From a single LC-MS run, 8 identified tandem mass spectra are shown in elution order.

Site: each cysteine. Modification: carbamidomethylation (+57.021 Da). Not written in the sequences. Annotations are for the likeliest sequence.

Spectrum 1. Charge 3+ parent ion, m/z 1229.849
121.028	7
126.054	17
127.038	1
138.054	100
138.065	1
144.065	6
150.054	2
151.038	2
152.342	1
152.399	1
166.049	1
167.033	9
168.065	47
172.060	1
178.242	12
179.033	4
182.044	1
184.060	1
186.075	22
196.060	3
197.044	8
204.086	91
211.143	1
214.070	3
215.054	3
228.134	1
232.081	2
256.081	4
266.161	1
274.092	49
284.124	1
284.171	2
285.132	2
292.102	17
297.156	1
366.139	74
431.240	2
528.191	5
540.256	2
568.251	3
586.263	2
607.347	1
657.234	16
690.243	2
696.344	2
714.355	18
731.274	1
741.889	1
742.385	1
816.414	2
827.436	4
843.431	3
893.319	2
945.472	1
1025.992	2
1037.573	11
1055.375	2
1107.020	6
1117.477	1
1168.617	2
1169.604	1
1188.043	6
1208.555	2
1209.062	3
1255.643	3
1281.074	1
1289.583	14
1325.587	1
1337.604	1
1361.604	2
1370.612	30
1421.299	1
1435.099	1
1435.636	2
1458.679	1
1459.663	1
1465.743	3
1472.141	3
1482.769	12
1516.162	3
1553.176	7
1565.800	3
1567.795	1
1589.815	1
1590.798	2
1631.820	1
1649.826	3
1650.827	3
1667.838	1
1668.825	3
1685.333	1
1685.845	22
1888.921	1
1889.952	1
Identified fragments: y_2+ +HK (284.171), y_3+ +F (431.240), y_6+ +PAD (714.355), y_7+ +L (827.436), y_9+ +PL (1037.573), y_10+ +M (1168.617), y_11+ +S (1255.643), b_2+ +NL (228.134), y_2-H2O+ (266.161), y_6-H2O+ (696.344), b_3-H2O+ (297.156), oxonium HexNAc fragment (138.054), oxonium HexNAc fragment (144.065), oxonium HexNAc-2H2O (168.065), oxonium HexNAc-H2O (186.075), oxonium HexNAc (204.086), oxonium NeuAc-H2O (274.092), oxonium NeuAc (292.102), oxonium HexHexNAc (366.139), oxonium Hex2HexNAc (528.191), oxonium HexHexNAcNeuAc (657.234), Y0++ (741.889), Y1++ (843.431), Y3++ (1025.992), Y4++ (1107.020), Y5++ (1188.043), Y0+ (1482.769), Y1+ (1685.845), Y2+ (1888.921), int PL (211.143), int PAD (284.124), int FH (285.132), int PADFH (568.251), int PLLPAD (607.347), Y0++ isotope (742.385)
Ranked matches: {"N(HexNAc4Hex5NeuAc2)LSMPLLPADFHK": 0.90}

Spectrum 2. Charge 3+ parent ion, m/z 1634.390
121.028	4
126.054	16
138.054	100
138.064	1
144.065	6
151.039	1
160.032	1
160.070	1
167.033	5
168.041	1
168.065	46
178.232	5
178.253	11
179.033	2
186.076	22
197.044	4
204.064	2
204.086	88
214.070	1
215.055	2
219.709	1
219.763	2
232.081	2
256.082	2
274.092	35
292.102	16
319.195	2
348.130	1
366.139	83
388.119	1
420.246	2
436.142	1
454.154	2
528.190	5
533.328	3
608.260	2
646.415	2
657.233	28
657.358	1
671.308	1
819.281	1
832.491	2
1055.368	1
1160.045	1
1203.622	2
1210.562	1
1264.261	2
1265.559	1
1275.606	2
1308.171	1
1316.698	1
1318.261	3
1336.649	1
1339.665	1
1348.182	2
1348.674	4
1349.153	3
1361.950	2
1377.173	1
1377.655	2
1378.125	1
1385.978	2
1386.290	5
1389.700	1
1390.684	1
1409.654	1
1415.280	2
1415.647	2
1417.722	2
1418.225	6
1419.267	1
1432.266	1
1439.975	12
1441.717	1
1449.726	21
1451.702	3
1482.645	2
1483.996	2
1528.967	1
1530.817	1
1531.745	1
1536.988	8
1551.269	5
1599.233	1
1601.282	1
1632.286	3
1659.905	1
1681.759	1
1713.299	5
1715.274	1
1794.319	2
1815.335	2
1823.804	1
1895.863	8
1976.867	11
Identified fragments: y_3+ +TAK (319.195), y_4+ +T (420.246), y_5+ +L (533.328), y_6+ +L (646.415), y_7+ +W (832.491), y_10+ +NEQ (1203.622), y_11+ +I (1316.698), b_5+ (608.260), oxonium HexNAc fragment (138.054), oxonium HexNAc fragment (144.065), oxonium HexNAc-2H2O (168.065), oxonium HexNAc-H2O (186.076), oxonium HexNAc (204.086), oxonium NeuAc-H2O (274.092), oxonium NeuAc (292.102), oxonium HexHexNAc (366.139), oxonium Hex2HexNAc (528.190), oxonium HexHexNAcNeuAc (657.233), Y0++ (1348.182), Y1++ (1449.726), Y2++ (1551.269), Y3++ (1632.286), Y4++ (1713.299), Y0++ isotope (1348.674)
Ranked matches: {"M(ox)VSHHN(HexNAc4Hex5NeuAc2)LTTGATLINEQWLLTTAK selected as M+1": 0.90}

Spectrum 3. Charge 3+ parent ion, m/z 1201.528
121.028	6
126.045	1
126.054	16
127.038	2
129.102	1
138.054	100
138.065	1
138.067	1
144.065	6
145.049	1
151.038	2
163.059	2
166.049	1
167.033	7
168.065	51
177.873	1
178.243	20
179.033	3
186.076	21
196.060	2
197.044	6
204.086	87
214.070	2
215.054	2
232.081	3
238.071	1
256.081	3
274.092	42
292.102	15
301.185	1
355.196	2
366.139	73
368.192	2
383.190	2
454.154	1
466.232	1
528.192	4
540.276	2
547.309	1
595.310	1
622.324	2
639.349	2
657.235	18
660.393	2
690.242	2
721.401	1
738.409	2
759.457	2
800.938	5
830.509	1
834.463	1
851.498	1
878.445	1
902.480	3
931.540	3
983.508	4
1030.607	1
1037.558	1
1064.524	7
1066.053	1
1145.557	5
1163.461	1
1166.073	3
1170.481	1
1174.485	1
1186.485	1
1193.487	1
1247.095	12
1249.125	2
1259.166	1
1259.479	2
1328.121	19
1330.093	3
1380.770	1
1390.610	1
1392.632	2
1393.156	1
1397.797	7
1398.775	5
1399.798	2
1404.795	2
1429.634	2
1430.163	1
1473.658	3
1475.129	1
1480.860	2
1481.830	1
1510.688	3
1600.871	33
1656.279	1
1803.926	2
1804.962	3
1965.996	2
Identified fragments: y_5+ (547.309), y_6+ +L (660.393), y_7+ +V (759.457), y_8+ +A (830.509), y_9+ +T (931.540), y_10+ +V (1030.607), b_4+ (368.192), b_7+ +VTA (639.349), b_8+ +V (738.409), b_9+ +L (851.498), b_11+ +GE (1037.558), y_1-H2O+ (129.102), b_7-NH3+ (622.324), b_8-NH3+ (721.401), b_9-NH3+ (834.463), oxonium HexNAc fragment (138.054), oxonium HexNAc fragment (144.065), oxonium HexNAc-2H2O (168.065), oxonium HexNAc-H2O (186.076), oxonium HexNAc (204.086), oxonium NeuAc-H2O (274.092), oxonium NeuAc (292.102), oxonium HexHexNAc (366.139), oxonium Hex2HexNAc (528.192), oxonium HexHexNAcNeuAc (657.235), Y1++ (800.938), Y2++ (902.480), Y3++ (983.508), Y4++ (1064.524), Y5++ (1145.557), Y0+ (1397.797), Y1+ (1600.871), Y2+ (1803.926), Y3+ (1965.996), int PGNVTA (540.276)
Ranked matches: {"VPGN(HexNAc4Hex5NeuAc2)VTAVLGETLK": 0.90}

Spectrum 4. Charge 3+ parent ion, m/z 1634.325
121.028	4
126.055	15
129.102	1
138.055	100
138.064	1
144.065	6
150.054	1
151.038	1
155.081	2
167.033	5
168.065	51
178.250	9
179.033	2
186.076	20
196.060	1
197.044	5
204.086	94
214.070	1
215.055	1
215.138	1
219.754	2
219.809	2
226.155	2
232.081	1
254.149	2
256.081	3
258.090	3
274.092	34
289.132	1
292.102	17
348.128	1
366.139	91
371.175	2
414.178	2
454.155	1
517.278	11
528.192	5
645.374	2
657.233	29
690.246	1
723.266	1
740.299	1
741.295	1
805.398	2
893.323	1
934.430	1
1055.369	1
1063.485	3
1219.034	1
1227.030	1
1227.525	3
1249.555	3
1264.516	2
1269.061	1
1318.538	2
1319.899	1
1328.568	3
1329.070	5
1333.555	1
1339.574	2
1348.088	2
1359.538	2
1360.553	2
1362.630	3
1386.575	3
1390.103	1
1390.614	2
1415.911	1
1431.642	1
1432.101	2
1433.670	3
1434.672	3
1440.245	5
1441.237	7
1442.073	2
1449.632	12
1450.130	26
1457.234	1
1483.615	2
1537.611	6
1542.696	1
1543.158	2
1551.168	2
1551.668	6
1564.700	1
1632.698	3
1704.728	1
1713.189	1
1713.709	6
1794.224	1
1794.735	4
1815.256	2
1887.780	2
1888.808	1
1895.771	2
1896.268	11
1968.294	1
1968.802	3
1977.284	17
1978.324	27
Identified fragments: y_4+ (517.278), y_5+ +K (645.374), y_6+ +C (805.398), y_7+ +E (934.430), y_8+ +E (1063.485), y_9+ +W (1249.555), y_10+ +L (1362.630), y_11+ +A (1433.670), y_20++ (1227.030), b_12+ (1333.555), b_14+ +LW (1632.698), y_1-H2O+ (129.102), a_2+ (215.138), oxonium HexNAc fragment (138.055), oxonium HexNAc fragment (144.065), oxonium HexNAc-2H2O (168.065), oxonium HexNAc-H2O (186.076), oxonium HexNAc (204.086), oxonium NeuAc-H2O (274.092), oxonium NeuAc (292.102), oxonium HexHexNAc (366.139), oxonium Hex2HexNAc (528.192), oxonium HexHexNAcNeuAc (657.233), Y0++ (1348.088), Y1++ (1449.632), Y2++ (1551.168), int PG (155.081), int PGV (254.149), int PC (258.090), int CK (289.132), int PGVC (414.178), y_20++ isotope (1227.525), y_11+ isotope (1434.672), Y1++ isotope (1450.130), Y2++ isotope (1551.668)
Ranked matches: {"ELPGVCN(HexNAc4Hex5NeuAc2)ETMMALWEECKPCLK selected as M+1": 0.90}

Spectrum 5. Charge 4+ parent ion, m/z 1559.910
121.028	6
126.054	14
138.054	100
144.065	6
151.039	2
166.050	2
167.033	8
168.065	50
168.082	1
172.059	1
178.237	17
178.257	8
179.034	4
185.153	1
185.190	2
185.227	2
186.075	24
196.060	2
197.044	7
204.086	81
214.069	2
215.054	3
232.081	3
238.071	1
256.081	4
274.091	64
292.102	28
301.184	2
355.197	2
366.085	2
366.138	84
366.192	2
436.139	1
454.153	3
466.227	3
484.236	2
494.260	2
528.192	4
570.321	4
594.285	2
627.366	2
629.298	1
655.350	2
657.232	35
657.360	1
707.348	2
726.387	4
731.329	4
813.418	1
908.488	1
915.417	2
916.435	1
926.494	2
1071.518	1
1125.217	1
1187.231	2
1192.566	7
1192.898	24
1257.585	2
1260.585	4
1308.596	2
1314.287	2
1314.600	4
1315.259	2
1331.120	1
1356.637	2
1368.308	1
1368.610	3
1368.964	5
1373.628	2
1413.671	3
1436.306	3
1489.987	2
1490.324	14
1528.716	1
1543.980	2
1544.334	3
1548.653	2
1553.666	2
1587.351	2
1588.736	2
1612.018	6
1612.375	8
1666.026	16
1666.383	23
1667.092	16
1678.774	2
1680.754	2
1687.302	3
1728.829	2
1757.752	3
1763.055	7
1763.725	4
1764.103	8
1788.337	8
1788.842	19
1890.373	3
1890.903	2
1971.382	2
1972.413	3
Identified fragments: y_6+ (731.329), y_8+ +PS (915.417), y_9+ +R (1071.518), y_10+ +W (1257.585), y_10++ (629.298), y_12+ +GV (1413.671), y_12++ (707.348), b_6+ (655.350), b_7+ +A (726.387), b_8+ +S (813.418), b_9+ +I (926.494), b_9-H2O+ (908.488), oxonium HexNAc fragment (138.054), oxonium HexNAc fragment (144.065), oxonium HexNAc-2H2O (168.065), oxonium HexNAc-H2O (186.075), oxonium HexNAc (204.086), oxonium HexHexNAc (366.138), oxonium Hex2HexNAc (528.192), Y1+++ (1192.566), Y3+++ (1314.287), Y4+++ (1368.308), Y1++ (1788.337), Y1+++ isotope (1192.898), Y1++ isotope (1788.842)
Ranked matches: {"FSLLGHASISCTVENETIGVWRPSPPTCEK carrying about 2864 Da of N-glycan of unsettled composition": 0.90}

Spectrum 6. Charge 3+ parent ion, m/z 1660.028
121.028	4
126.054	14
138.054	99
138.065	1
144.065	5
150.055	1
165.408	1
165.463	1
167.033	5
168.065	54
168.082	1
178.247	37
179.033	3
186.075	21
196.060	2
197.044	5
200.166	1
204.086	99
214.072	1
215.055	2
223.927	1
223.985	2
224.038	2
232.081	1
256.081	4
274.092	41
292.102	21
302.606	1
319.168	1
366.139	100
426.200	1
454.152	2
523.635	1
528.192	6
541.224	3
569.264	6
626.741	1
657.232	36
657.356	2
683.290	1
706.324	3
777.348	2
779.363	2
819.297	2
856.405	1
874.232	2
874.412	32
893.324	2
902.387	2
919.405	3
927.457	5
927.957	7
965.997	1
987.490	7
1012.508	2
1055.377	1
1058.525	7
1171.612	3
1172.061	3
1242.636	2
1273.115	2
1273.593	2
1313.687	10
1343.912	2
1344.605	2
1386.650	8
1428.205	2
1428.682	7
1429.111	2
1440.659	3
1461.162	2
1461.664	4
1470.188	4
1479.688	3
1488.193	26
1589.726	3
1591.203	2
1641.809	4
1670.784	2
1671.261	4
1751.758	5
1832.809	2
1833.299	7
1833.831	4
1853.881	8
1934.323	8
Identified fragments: y_3+ +SGR (319.168), y_5+ +SY (569.264), y_6+ +H (706.324), y_7+ +A (777.348), y_8+ +P (874.412), y_9+ +L (987.490), y_10+ +A (1058.525), y_11+ +L (1171.612), y_12+ +A (1242.636), y_13+ +A (1313.687), y_13++ (657.356), y_16+ +NVD (1641.809), y_18+ +PD (1853.881), y_18++ (927.457), y_20++ +GI (1012.508), y_23++ +GFD (1172.061), y_25++ +SD (1273.115), b_9+ (919.405), b_13+ (1344.605), y_8-H2O+ (856.405), b_9-NH3+ (902.387), oxonium HexNAc fragment (138.054), oxonium HexNAc fragment (144.065), oxonium HexNAc-2H2O (168.065), oxonium HexNAc-H2O (186.075), oxonium HexNAc (204.086), oxonium NeuAc-H2O (274.092), oxonium NeuAc (292.102), oxonium HexHexNAc (366.139), oxonium Hex2HexNAc (528.192), oxonium HexHexNAcNeuAc (657.232), Y0++ (1386.650), Y1++ (1488.193), Y2++ (1589.726), Y3++ (1670.784), Y5++ (1832.809), int PDNVD (541.224), y_18++ isotope (927.957), Y5++ isotope (1833.299)
Ranked matches: {"N(HexNAc4Hex5NeuAc2)ISDGFDGIPDNVDAALALPAHSYSGR selected as M+1": 0.90}

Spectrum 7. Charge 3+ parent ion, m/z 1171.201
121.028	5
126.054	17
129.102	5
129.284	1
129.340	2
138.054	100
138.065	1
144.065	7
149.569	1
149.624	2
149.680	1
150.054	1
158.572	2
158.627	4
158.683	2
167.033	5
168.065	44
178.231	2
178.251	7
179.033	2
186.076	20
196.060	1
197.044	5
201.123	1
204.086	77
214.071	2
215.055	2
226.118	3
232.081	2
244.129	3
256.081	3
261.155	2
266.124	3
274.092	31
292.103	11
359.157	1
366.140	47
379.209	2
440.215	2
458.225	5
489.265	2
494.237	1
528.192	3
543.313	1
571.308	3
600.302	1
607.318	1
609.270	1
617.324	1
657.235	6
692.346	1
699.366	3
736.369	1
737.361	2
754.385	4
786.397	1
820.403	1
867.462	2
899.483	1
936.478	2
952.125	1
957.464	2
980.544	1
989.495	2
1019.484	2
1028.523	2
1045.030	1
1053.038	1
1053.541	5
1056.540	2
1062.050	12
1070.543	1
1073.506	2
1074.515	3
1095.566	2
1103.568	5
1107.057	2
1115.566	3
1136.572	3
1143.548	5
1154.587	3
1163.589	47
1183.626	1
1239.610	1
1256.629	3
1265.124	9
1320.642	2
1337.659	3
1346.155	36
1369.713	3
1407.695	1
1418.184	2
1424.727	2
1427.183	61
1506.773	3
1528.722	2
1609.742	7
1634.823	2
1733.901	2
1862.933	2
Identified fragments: y_2+ +NK (261.155), y_4+ +VE (489.265), y_5+ +Q (617.324), y_6+ +H (754.385), y_7+ +L (867.462), y_8+ +I (980.544), y_9+ +D (1095.566), y_12+ +SLE (1424.727), b_4+ (458.225), b_5+ +L (571.308), b_6+ +Q (699.366), b_7+ +S (786.397), b_8+ +L (899.483), b_9+ +E (1028.523), b_10+ +D (1143.548), b_11+ +I (1256.629), b_12+ +L (1369.713), b_13+ +H (1506.773), b_14+ +Q (1634.823), b_15+ +V (1733.901), b_16+ +E (1862.933), y_1-H2O+ (129.102), y_2-NH3+ (244.129), y_5-NH3+ (600.302), y_6-H2O+ (736.369), y_6-NH3+ (737.361), y_12-NH3+ (1407.695), b_4-H2O+ (440.215), b_11-NH3+ (1239.610), a_5+ (543.313), oxonium HexNAc fragment (138.054), oxonium HexNAc fragment (144.065), oxonium HexNAc-2H2O (168.065), oxonium HexNAc-H2O (186.076), oxonium HexNAc (204.086), oxonium NeuAc-H2O (274.092), oxonium NeuAc (292.103), oxonium HexHexNAc (366.140), oxonium Hex2HexNAc (528.192), oxonium HexHexNAcNeuAc (657.235), Y0++ (1062.050), Y1++ (1163.589), Y2++ (1265.124), Y3++ (1346.155), Y4++ (1427.183), int SL (201.123), int HQ (266.124), int DKD (359.157), int LHQ (379.209), int HQVE (494.237)
Ranked matches: {"VDKDLQSLEDILHQVEN(HexNAc3Hex3NeuAc1)K selected as M+2": 0.90}

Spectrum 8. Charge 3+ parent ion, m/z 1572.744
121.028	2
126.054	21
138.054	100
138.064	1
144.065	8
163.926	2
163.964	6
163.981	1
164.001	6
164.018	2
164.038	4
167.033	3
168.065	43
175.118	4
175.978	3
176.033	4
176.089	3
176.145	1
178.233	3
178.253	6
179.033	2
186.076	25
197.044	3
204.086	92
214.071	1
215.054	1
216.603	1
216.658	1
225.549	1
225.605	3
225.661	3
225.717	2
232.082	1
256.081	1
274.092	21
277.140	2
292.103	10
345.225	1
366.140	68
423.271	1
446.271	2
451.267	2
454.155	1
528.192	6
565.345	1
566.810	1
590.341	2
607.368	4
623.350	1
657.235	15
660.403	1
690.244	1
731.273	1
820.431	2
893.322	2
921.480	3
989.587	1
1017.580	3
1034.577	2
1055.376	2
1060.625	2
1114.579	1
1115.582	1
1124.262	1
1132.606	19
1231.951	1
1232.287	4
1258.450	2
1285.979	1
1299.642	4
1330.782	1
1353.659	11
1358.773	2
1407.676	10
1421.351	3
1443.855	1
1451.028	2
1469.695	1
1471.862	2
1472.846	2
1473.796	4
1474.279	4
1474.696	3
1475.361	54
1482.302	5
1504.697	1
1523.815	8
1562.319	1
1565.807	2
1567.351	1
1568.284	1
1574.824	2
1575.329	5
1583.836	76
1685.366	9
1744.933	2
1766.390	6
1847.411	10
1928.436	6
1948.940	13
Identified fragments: y_1+ +R (175.118), y_3+ +GL (345.225), y_4+ +T (446.271), y_6+ +TL (660.403), y_7+ +C (820.431), y_8+ +T (921.480), y_9+ +L (1034.577), b_4+ (451.267), b_5+ +R (607.368), b_9+ (1017.580), b_10+ +D (1132.606), b_10++ (566.810), b_11++ +L (623.350), b_12+ +L (1358.773), b_13+ +L (1471.862), b_16+ +GSE (1744.933), b_5-NH3+ (590.341), b_10-NH3+ (1115.582), a_4+ (423.271), a_9+ (989.587), a_12+ (1330.782), oxonium HexNAc fragment (138.054), oxonium HexNAc fragment (144.065), oxonium HexNAc-2H2O (168.065), oxonium HexNAc-H2O (186.076), oxonium HexNAc (204.086), oxonium NeuAc-H2O (274.092), oxonium NeuAc (292.103), oxonium HexHexNAc (366.140), oxonium Hex2HexNAc (528.192), oxonium HexHexNAcNeuAc (657.235), Y4+++ (1231.951), Y5+++ (1285.979), Y0++ (1482.302), Y1++ (1583.836), Y2++ (1685.366), Y3++ (1766.390), Y4++ (1847.411), Y5++ (1928.436), Y4+++ isotope (1232.287)
Ranked matches: {"LSLHRPALEDLLLGSEAN(HexNAc4Hex4NeuAc1)LTCTLTGLR selected as M+1": 0.90}

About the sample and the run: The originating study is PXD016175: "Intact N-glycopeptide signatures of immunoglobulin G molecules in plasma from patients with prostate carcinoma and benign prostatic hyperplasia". Digestion of the proteins employed trypsin. Spectra were acquired by HCD fragmentation; the instrument was Orbitrap Fusion Lumos.